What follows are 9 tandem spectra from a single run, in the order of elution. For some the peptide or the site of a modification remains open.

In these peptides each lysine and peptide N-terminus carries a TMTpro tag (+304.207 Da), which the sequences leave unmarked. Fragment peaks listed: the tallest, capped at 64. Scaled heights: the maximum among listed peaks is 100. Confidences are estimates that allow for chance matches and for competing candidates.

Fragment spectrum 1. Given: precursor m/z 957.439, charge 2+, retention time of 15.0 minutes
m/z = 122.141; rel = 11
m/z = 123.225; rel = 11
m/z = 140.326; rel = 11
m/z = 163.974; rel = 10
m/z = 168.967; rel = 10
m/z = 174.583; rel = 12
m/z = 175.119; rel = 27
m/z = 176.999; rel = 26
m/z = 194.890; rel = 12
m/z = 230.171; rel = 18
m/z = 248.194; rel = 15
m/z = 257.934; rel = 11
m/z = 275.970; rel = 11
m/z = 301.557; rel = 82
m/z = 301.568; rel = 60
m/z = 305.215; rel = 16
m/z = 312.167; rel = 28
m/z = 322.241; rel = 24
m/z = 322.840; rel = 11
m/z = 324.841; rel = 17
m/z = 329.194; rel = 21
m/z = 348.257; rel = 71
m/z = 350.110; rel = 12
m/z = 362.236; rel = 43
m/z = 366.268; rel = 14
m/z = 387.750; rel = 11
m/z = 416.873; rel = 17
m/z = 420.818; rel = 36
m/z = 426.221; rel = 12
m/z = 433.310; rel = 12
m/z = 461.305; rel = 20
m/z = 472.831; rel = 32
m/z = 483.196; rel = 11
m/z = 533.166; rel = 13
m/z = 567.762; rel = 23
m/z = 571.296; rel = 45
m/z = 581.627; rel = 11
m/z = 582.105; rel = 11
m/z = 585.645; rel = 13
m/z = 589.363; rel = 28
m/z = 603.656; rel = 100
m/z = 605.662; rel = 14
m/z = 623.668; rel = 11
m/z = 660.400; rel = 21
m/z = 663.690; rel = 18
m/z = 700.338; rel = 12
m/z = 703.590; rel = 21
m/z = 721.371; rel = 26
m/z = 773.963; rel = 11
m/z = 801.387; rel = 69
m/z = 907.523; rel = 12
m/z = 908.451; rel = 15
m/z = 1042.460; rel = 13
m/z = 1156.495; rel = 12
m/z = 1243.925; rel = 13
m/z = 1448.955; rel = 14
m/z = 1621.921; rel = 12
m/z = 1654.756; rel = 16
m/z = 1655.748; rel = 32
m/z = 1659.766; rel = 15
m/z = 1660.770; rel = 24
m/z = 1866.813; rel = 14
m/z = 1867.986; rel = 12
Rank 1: GVQAGNS(ph)DTEGGQPGR 99%
Mods: phosphorylation on S7 | Formula: C67[13C]7H122N23[15N]2O32P | Monoisotopic mass: 1912.8601 Da | Cleavages seen: 9 of 15 | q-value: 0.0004 | Protein match: Apoptotic chromatin condensation inducer in the nucleus (Acin1, Q9JIX8) | Position in protein: 832-847 | Organism: Mus musculus
Fragment matches: 175.119 y1, 305.215 intact tag, 312.167 y3-NH3, 329.194 y3, 362.236 b1, 433.310 a2, 461.305 b2, 571.296 y6, 589.363 b3, 660.400 b4, 700.338 y7, 801.387 y8, 908.451 precursor-H3PO4²⁺, 1156.495 y12-H3PO4

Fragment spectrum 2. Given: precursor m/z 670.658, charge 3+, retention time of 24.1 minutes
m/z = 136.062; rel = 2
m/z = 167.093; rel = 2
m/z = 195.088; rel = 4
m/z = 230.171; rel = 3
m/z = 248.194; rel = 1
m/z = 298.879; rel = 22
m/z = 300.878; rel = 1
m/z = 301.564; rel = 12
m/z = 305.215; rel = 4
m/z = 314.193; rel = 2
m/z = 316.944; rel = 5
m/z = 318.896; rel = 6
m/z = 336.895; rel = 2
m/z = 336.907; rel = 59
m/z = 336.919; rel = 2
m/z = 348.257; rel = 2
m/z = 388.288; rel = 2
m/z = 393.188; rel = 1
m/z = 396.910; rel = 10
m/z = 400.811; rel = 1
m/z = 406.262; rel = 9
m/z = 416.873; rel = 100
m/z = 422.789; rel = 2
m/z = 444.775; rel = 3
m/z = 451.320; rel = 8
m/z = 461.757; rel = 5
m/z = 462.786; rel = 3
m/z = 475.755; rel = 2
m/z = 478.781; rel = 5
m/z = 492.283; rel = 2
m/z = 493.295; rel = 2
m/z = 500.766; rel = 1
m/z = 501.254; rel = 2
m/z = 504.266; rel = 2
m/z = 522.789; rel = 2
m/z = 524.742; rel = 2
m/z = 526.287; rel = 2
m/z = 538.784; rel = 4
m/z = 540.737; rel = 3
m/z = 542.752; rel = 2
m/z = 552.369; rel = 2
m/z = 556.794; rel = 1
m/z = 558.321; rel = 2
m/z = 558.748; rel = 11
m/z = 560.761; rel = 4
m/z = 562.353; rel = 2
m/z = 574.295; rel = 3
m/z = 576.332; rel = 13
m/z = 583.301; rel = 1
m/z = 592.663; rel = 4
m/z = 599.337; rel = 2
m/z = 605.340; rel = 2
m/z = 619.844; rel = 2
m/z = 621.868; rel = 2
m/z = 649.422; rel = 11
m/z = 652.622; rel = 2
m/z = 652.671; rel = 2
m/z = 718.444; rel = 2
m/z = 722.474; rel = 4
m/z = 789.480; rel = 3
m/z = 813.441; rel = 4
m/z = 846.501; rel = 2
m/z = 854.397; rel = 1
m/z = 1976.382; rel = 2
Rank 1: TST(ph)PTGHGAS(ph)PTK 98%
Mods: phosphorylation on T3 and phosphorylation on S10 | Formula: C67[13C]14H136N18[15N]4O32P2 | Monoisotopic mass: 2008.9517 Da | Cleavages seen: 5 of 12 | Protein match: Diacylglycerol lipase-alpha (Dagla, Q6WQJ1) | Position in protein: 1023-1035 | Organism: Mus musculus
Fragment matches: 305.215 intact tag, 406.262 b1, 451.320 y1, 492.283 y7-H3PO4²⁺, 493.295 b2, 524.742 b7-H2O²⁺, 552.369 y2, 576.332 b3-H3PO4, 619.844 y10-H3PO4²⁺, 649.422 y3, 718.444 y4-H3PO4, 789.480 y5-H3PO4, 846.501 y6-H3PO4, 854.397 b5-H2O

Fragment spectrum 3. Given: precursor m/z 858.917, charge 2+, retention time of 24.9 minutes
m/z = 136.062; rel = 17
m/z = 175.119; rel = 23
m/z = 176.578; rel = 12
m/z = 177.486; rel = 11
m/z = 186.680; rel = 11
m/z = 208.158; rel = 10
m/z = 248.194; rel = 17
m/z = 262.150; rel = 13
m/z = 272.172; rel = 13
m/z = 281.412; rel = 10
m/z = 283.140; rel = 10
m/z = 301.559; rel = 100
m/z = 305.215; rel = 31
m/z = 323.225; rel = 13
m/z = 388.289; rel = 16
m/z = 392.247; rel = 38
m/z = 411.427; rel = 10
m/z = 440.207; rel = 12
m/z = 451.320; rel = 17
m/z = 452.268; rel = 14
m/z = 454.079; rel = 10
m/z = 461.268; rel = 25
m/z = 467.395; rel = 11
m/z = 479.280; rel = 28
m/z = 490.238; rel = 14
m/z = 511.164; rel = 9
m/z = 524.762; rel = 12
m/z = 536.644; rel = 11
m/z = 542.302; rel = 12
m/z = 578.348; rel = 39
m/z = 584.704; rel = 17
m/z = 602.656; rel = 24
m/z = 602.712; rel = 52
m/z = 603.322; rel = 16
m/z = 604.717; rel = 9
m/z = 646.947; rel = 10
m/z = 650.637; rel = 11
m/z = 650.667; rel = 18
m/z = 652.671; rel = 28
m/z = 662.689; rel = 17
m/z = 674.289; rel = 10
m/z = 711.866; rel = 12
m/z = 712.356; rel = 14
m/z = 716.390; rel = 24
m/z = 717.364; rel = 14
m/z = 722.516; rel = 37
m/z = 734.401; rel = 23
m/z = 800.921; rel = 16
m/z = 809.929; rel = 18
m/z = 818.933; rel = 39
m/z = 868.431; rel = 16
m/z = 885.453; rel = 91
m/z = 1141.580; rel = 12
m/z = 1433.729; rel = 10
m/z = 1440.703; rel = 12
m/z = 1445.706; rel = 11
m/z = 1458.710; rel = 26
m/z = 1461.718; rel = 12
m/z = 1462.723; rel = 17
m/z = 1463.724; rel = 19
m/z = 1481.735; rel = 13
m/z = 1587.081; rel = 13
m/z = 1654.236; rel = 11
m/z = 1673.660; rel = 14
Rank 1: SSVSS(ph)PANLNNSR 85%; else SSVS(ph)SPANLNNSR 15%
The fragments leave the site open.
Mods: phosphorylation on S5 | Formula: C60[13C]7H115N20[15N]2O28P | Monoisotopic mass: 1715.8164 Da | Cleavages seen: 9 of 12 | Protein match: Mineralocorticoid receptor (Nr3c2, Q8VII8) | Position in protein: 295-307 | Organism: Mus musculus
Fragment matches (first sequence): 175.119 y1, 262.150 y2, 283.140 int. PAN, 305.215 intact tag, 392.247 b1, 461.268 b2-H2O, 479.280 b2, 490.238 y4, 578.348 b3, 603.322 y5, 717.364 y6, 734.401 b5-H3PO4, 809.929 precursor-H3PO4²⁺, 868.431 y8-NH3, 885.453 y8

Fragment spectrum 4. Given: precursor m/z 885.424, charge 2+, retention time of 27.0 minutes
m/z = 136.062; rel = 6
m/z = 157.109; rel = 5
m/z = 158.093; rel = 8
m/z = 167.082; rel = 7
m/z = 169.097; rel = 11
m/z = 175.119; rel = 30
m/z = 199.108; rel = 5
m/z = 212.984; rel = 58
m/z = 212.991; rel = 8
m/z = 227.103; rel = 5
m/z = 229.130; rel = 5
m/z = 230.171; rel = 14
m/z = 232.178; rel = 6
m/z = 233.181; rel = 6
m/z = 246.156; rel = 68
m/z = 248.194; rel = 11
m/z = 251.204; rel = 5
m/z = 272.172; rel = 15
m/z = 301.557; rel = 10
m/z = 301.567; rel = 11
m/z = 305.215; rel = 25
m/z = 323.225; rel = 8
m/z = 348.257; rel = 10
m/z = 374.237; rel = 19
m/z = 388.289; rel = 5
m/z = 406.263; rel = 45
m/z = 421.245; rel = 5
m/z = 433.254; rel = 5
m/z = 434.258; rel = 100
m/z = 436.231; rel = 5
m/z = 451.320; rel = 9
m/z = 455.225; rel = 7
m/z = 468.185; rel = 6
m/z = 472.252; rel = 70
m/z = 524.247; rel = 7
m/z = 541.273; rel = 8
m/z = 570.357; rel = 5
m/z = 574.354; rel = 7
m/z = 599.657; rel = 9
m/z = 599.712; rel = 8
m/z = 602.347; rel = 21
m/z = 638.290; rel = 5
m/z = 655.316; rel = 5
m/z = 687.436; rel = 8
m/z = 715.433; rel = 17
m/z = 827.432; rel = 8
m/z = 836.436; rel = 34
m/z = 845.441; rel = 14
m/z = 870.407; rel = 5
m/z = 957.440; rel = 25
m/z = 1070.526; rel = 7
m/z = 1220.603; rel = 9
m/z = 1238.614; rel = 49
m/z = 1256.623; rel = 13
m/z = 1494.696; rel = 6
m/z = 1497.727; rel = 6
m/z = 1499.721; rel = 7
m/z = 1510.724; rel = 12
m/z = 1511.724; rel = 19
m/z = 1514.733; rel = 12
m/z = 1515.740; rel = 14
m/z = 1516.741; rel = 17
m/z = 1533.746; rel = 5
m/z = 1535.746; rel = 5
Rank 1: EPAISSQNS(ph)PEAR 98%
Mods: phosphorylation on S9 | Formula: C64[13C]7H118N19[15N]2O29P | Monoisotopic mass: 1768.8317 Da | Cleavages seen: 6 of 12 | Protein match: Transcription elongation factor A protein 1 (Tcea1, P10711) | Position in protein: 92-104 | Organism: Mus musculus
Fragment matches: 157.109 y1-H2O, 158.093 y1-NH3, 169.097 int. PA, 175.119 y1, 199.108 int. PE-CO, 227.103 int. PE, 229.130 y2-NH3, 246.156 y2, 305.215 intact tag, 406.263 a1, 434.258 b1, 455.225 y4-NH3, 472.252 y4, 541.273 y5-H3PO4, 574.354 a3, 602.347 b3, 655.316 y6-H3PO4, 687.436 a4, 715.433 b4, 836.436 precursor-H3PO4²⁺, 870.407 y8-H3PO4, 957.440 y9-H3PO4, 1070.526 y10-H3PO4, 1238.614 y12-H3PO4

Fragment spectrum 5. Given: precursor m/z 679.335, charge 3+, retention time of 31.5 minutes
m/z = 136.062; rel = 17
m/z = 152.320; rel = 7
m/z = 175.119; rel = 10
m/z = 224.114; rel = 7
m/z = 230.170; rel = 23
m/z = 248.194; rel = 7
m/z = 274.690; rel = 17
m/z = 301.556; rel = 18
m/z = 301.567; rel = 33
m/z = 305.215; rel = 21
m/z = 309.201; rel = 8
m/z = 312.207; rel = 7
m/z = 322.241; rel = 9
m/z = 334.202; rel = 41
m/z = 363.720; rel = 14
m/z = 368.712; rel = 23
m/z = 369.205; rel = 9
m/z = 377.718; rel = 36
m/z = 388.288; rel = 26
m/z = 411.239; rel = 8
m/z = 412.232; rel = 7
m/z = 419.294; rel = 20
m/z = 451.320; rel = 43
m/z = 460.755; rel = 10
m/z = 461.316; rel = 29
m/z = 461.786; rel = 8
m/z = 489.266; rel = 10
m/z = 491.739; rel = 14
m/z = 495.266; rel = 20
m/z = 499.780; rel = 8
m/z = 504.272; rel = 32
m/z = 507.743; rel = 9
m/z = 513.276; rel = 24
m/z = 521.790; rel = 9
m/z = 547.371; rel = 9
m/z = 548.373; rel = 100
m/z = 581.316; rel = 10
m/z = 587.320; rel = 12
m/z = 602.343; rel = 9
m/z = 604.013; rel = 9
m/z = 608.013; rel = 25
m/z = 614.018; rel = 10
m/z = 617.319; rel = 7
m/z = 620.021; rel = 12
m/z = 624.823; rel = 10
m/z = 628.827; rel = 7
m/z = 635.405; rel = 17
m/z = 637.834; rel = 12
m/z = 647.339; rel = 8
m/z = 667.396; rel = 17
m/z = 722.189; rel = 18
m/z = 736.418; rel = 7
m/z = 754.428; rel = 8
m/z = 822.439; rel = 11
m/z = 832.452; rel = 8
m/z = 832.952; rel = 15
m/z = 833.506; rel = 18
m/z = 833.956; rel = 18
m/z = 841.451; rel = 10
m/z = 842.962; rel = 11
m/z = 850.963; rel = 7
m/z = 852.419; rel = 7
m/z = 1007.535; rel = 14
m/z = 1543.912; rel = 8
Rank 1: RHS(ph)SPSS(ph)PTSPK 60%; else RHS(ph)SPS(ph)SPTSPK 15%; else RHS(ph)SPSSPTS(ph)PK 10%; else RHS(ph)SPSSPT(ph)SPK 5%
The fragments leave the site open.
Protein match: Cyclin-dependent kinase 14 (Cdk14, O35495) | Position in protein: 117-128 | Organism: Mus musculus
Fragment matches (first sequence): 274.690 y2²⁺, 305.215 intact tag, 309.201 y3-H2O²⁺, 334.202 b3-H3PO4²⁺, 377.718 b4-H3PO4²⁺, 451.320 y1, 461.316 b1, 548.373 y2, 587.320 y9-H3PO4²⁺, 635.405 y3, 667.396 b3-H3PO4, 754.428 b4-H3PO4, 833.506 y5

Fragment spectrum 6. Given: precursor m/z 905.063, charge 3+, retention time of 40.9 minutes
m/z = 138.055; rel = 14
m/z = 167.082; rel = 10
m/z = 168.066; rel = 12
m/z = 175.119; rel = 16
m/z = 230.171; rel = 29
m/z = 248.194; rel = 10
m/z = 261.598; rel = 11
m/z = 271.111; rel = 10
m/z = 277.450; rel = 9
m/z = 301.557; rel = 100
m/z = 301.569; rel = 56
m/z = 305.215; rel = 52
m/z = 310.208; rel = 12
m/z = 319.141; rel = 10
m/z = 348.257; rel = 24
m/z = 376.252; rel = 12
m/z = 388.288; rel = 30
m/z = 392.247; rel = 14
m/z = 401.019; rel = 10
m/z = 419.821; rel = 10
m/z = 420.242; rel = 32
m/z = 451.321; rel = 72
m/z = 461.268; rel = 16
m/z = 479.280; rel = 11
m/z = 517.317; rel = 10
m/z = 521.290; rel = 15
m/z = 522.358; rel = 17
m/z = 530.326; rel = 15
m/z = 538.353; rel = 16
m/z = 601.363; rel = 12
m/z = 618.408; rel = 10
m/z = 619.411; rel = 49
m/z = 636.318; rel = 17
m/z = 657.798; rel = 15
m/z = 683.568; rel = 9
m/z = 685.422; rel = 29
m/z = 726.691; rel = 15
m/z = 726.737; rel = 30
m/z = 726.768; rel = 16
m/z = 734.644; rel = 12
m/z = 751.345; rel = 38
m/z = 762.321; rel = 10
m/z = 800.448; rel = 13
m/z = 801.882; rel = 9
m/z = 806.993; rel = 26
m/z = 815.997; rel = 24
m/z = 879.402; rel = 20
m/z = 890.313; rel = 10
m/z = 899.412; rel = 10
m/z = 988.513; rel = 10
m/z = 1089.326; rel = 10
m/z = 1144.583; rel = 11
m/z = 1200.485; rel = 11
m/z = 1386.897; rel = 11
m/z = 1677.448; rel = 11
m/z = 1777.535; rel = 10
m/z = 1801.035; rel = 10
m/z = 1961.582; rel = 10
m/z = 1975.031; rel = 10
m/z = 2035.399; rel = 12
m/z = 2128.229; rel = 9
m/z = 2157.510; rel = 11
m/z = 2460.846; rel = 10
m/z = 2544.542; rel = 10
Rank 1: DTDDQES(ph)QHESEQDFSK 98%
Mods: phosphorylation on S7 | Formula: C96[13C]14H168N25[15N]4O48P | Monoisotopic mass: 2712.1685 Da | Cleavages seen: 10 of 16 | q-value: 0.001 | Protein match: Potassium voltage-gated channel subfamily V member 1 (Kcnv1, Q8BZN2) | Position in protein: 173-189 | Organism: Mus musculus
Fragment matches: 305.215 intact tag, 392.247 a1, 420.242 b1, 451.321 y1, 521.290 b2, 538.353 y2, 636.318 b3, 685.422 y3, 751.345 b4, 800.448 y4, 879.402 b5, 1144.583 y7

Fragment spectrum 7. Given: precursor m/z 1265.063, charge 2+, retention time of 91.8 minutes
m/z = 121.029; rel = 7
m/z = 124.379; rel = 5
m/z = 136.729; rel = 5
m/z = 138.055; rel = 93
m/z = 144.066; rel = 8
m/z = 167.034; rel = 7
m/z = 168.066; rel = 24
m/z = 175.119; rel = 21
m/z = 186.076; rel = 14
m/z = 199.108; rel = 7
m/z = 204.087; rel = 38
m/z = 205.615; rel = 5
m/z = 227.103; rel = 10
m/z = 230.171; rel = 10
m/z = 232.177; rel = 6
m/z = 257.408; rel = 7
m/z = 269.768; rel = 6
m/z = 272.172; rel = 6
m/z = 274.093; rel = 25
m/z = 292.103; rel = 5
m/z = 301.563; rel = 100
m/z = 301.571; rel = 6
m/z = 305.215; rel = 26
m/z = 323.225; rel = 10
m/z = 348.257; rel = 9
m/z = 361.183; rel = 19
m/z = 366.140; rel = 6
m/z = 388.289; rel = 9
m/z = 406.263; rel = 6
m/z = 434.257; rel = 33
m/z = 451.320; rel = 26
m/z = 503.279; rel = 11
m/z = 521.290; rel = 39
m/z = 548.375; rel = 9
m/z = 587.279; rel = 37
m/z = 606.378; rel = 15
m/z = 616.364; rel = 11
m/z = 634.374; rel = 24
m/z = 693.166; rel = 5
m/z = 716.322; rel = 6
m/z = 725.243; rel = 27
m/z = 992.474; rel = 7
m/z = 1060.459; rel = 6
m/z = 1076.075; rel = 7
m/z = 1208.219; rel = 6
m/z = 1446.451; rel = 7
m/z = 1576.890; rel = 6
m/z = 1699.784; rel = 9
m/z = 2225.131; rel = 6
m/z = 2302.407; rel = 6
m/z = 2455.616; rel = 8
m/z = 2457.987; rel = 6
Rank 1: ESLPS(ph)TVSANS(ph)LYEPEGER 25%; else ESLPS(ph)TVS(ph)ANSLYEPEGER 25%; else ESLPST(ph)VSANS(ph)LYEPEGER 10%; else ESLPS(ph)T(ph)VSANSLYEPEGER 10%
The fragments leave the site open.
Fragment matches (first sequence): 175.119 y1, 305.215 intact tag, 361.183 y3, 406.263 a1, 434.257 b1, 503.279 b2-H2O, 521.290 b2, 587.279 y5, 606.378 a3, 616.364 b3-H2O, 634.374 b3, 716.322 y6, 992.474 y8

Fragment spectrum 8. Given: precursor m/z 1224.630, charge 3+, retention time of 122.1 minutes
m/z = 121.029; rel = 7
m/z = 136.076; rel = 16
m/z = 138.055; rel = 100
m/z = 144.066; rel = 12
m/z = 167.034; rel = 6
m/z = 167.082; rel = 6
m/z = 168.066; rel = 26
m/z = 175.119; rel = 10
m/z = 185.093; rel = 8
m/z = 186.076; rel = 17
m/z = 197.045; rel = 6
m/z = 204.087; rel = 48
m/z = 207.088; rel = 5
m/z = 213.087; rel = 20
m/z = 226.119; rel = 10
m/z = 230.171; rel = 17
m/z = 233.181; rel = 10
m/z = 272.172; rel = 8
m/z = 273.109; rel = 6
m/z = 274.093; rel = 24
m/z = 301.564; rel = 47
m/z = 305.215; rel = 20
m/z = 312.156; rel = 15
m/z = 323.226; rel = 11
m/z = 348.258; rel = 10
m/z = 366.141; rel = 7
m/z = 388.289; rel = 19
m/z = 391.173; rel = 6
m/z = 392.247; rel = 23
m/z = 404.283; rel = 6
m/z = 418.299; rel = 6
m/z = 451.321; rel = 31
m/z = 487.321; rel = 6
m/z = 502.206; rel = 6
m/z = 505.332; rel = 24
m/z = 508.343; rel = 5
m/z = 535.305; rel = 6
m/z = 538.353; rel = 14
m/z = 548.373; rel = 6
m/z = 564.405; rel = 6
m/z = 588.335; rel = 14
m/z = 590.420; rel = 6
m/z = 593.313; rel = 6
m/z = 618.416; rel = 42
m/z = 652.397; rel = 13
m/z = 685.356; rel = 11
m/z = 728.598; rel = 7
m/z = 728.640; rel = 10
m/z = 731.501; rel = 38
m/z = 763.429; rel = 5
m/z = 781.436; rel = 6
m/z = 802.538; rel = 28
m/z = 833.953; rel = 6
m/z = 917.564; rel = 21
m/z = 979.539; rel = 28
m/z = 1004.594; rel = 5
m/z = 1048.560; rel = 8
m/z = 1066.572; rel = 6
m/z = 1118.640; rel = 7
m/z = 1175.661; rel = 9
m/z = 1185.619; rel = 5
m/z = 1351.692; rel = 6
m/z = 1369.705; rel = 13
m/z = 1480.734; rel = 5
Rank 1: SLLLADSNGYTNLPDVVQPSHS(ph)PTENSK 85%
Mods: phosphorylation on S22 | Formula: C144[13C]14H254N37[15N]4O56P | Monoisotopic mass: 3670.8377 Da | Cleavages seen: 14 of 27 | Protein match: Misshapen-like kinase 1 (Mink1, Q9JM52) | Position in protein: 873-900 | Organism: Mus musculus
Fragment matches: 136.076 Imm-Y, 305.215 intact tag, 312.156 int. PDV, 392.247 b1, 451.321 y1, 487.321 b2-H2O, 505.332 b2, 538.353 y2, 590.420 a3, 593.313 y8-H3PO4²⁺, 618.416 b3, 652.397 y3, 685.356 y10-H3PO4²⁺, 731.501 b4, 763.429 y4-H2O, 781.436 y4, 802.538 b5, 917.564 b6, 979.539 y6, 1004.594 b7, 1048.560 y7-H3PO4, 1118.640 b8, 1175.661 b9, 1185.619 y8-H3PO4, 1369.705 y10-H3PO4

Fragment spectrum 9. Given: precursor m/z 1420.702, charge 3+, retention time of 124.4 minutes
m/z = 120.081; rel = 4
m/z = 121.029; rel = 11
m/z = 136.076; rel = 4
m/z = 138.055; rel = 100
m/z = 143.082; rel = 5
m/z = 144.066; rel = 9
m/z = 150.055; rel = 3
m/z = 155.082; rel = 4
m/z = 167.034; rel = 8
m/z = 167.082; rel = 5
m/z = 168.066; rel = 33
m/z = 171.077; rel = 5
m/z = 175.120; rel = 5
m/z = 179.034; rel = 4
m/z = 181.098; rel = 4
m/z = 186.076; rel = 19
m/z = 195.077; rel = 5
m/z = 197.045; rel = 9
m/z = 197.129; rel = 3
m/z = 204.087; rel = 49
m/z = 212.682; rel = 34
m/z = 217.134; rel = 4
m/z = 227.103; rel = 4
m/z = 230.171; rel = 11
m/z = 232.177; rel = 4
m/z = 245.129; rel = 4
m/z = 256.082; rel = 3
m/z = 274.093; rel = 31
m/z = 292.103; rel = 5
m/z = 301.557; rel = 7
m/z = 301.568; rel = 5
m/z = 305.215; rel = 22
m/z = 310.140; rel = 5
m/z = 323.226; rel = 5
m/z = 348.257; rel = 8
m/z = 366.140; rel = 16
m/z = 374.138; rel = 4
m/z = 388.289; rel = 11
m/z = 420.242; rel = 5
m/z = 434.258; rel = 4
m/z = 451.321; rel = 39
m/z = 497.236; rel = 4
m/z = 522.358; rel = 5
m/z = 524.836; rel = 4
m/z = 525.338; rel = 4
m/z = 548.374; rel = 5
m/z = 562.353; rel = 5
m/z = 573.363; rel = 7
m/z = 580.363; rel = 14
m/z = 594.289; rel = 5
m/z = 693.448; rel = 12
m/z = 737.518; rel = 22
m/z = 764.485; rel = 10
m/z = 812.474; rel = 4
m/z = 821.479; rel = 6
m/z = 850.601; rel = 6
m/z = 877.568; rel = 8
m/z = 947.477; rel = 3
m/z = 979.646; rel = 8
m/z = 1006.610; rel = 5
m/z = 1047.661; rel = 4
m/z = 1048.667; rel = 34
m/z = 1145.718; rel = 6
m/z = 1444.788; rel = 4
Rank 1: KLES(ph)PPPSTNPFLEDETT(ph)PEM(ox)EELALEK 60%; else KLES(ph)PPPSTNPFLEDET(ph)TPEM(ox)EELALEK 25%
The fragments leave the site open.
Protein match: Vacuolar protein sorting-associated protein 53 homolog (Vps53, Q8CCB4) | Position in protein: 374-401 | Organism: Mus musculus
Fragment matches (first sequence): 120.081 Imm-F, 305.215 intact tag, 374.138 int. PEM(ox), 451.321 y1, 497.236 int. PPSTN, 524.836 b4-H3PO4²⁺, 525.338 b4-H3PO4²⁺ isotope, 562.353 y2-H2O, 573.363 b5-H3PO4²⁺, 580.363 y2, 594.289 int. PPPSTN, 693.448 y3, 737.518 b1, 764.485 y4, 821.479 b10-H3PO4²⁺, 850.601 b2, 877.568 y5, 979.646 b3, 1006.610 y6, 1048.667 b4-H3PO4, 1145.718 b5-H3PO4, 1444.788 y10-CH4SO

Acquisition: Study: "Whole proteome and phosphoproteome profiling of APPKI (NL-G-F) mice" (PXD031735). The sample was sourced from Mus musculus. Brains lysed, digested, labeled with 16 TMT tags and pooled; basic pH RP fractionation, 95% phosphopeptide enrichment and 5% whole proteome; nano-LC 2.5 h (proteome) or 4 h (phospho) gradient on Q Exactive HF. Experimental condition: material: brain. The protein sample was treated with trypsin for digestion. The mass spectrometer used was Q Exactive HF, with HCD as the fragmentation method.